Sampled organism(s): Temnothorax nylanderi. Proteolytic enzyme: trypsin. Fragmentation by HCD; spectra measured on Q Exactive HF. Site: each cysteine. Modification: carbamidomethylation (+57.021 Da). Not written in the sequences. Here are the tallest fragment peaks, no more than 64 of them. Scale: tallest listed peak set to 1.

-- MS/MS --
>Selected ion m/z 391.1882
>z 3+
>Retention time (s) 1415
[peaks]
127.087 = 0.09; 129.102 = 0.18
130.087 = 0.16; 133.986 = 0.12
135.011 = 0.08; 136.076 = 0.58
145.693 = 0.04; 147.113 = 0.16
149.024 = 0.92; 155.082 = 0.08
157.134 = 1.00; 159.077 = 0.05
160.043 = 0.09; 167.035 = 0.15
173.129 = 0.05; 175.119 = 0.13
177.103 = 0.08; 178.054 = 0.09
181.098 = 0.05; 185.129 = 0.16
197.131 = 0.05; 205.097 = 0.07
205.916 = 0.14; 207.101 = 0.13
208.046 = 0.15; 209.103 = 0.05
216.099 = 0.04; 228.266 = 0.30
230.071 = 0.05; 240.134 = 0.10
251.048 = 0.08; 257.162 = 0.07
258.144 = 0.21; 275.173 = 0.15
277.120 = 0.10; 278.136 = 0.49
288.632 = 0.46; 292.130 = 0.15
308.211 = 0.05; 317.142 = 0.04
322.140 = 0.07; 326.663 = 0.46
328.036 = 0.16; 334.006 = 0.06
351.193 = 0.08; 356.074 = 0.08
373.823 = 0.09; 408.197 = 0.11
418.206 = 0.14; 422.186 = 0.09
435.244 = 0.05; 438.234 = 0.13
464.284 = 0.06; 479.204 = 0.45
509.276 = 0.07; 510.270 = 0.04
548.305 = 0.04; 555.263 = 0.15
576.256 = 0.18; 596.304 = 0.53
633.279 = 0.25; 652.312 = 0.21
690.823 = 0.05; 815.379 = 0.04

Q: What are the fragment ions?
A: y1+ = 175.119, y3+ = 418.206, y4+ = 555.263, y4++ = 278.136, y5+ = 652.312, y5++ = 326.663, y6+ = 815.379, y6++ = 408.197, a2+ = 216.099, imm(Y) = 136.076

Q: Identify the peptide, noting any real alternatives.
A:
- NEIYPHQDR (prob. 99%)

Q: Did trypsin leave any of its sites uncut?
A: Zero missed sites.